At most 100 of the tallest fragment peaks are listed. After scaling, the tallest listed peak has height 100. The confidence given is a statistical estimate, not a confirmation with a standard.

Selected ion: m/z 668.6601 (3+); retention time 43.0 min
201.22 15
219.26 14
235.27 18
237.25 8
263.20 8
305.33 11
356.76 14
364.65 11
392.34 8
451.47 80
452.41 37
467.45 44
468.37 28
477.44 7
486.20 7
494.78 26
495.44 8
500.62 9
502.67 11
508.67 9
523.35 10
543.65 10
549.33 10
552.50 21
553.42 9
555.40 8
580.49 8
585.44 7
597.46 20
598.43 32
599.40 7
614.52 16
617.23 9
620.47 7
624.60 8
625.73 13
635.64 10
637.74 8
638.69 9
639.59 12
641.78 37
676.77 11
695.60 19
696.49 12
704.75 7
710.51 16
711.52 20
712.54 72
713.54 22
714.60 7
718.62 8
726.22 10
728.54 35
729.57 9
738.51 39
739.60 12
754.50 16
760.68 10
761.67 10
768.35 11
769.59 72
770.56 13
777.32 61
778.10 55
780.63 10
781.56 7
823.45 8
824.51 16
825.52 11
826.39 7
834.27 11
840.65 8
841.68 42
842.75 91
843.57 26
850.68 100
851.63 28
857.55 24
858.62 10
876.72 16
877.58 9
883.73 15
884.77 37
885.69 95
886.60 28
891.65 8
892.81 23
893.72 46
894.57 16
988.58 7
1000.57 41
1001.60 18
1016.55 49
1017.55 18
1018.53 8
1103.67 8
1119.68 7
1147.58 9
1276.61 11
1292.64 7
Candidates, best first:
1. (itraq8)-M(ox)AGSAFDFENM(diox)K(itraq8), 0.90
PTMs: an iTRAQ 8-plex tag on the N-terminus, oxidation on M1, dioxidation on M11 and an iTRAQ 8-plex tag on K12 | Molecular formula: C72[13C]14H134N20[15N]2O28S2 | Intensity explained: 28% | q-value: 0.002 | From protein: Rab GDP dissociation inhibitor alpha (Gdi1, P50398) | Location: 424-435 | Order taken from the database: M1-A2, S4-A5
Assigned peaks: [(451.47, "y1"), (614.52, "y2"), (728.54, "y3"), (857.55, "y4"), (1119.68, "y6"), (523.35, "b2"), (580.49, "b3"), (738.51, "b5"), (885.69, "b6"), (1000.57, "b7"), (1147.58, "b8"), (1276.61, "b9"), (597.46, "y2-NH3"), (711.52, "y3-NH3"), (495.44, "a2"), (710.51, "y3-H2O or a5"), (777.32, "y11²⁺ or b11²⁺"), (729.57, "y3+i"), (739.60, "b5+i"), (858.62, "y4+i"), (886.60, "b6+i"), (1001.60, "b7+i")]

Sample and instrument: Taxonomy: Rattus rattus. Recorded for this sample: material: INS-1E insulinoma cells; strain: INS-1E. Proteolysis was carried out with trypsin. Tandem mass spectra were obtained on LTQ Orbitrap Velos by means of CID fragmentation. Fragments were measured at unit resolution, so match them within 0.5 m/z.